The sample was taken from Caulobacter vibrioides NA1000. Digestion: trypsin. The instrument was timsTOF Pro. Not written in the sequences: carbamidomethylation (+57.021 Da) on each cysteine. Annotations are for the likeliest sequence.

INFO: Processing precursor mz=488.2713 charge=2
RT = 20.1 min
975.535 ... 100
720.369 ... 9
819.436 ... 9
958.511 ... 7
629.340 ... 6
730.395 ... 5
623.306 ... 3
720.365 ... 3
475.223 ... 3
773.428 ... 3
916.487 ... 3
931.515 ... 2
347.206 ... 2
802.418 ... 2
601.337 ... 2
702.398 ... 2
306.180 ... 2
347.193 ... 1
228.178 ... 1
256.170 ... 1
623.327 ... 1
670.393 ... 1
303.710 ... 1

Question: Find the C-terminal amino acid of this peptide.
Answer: Residue: arginine (R).

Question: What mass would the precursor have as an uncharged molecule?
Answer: It is 974.528 Da, since (m/z − 1.00728) × 2 gives that value.

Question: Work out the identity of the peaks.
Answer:
228.178  a2
347.206  y3
475.223  int. PFET
623.306  y5
629.340  b5
702.398  a6
720.369  y6
730.395  b6
802.418  y7-NH3
819.436  y7
975.535  precursor

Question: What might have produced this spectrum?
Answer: RVPFETAR
Reliability: 0.99
Next best: none close